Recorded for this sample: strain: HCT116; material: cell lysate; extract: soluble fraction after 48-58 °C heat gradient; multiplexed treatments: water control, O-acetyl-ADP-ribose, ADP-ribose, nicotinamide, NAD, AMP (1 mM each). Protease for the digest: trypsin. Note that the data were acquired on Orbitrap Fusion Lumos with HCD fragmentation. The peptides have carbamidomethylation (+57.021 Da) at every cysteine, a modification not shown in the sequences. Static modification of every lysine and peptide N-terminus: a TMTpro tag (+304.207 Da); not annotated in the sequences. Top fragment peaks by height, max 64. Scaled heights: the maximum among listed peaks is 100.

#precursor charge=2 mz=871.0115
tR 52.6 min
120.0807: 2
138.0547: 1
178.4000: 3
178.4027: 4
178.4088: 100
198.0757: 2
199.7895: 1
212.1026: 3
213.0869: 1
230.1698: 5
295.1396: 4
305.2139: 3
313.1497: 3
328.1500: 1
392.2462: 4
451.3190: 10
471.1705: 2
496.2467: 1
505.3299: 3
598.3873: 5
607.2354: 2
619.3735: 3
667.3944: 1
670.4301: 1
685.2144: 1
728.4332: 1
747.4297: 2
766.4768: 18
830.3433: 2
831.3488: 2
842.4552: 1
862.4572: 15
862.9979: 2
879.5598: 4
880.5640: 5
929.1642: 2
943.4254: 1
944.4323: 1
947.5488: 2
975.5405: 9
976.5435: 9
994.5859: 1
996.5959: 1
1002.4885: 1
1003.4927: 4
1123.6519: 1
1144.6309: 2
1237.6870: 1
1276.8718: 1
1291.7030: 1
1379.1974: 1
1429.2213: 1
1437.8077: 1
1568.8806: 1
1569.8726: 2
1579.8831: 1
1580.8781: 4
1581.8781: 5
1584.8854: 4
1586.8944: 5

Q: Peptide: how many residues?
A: Number of residues: 10.

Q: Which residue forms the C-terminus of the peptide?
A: Residue: lysine (K).

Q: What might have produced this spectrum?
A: {"SLNQDIPAFK": "99%"}

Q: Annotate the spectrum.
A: 451.3190 [y_1], 598.3873 [y_2], 766.4768 [y_4], 879.5598 [y_5], 994.5859 [y_6], 392.2462 [b_1], 505.3299 [b_2], 619.3735 [b_3], 747.4297 [b_4], 862.4572 [b_5], 975.5405 [b_6], 947.5488 [a_6], 120.0807 [imm. F], 305.2139 [intact tag], 976.5435 [b_6 isotope]

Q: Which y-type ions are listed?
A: y1, y2, y4, y5 and y6.

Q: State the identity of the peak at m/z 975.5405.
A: Peak m/z 975.5405 -> b_6: the first 6 residues (SLNQDI), charge 1+.

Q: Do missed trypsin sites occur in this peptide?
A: Zero missed sites.

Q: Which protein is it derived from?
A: Exportin-1 (XPO1, O14980), residues 1003 to 1012.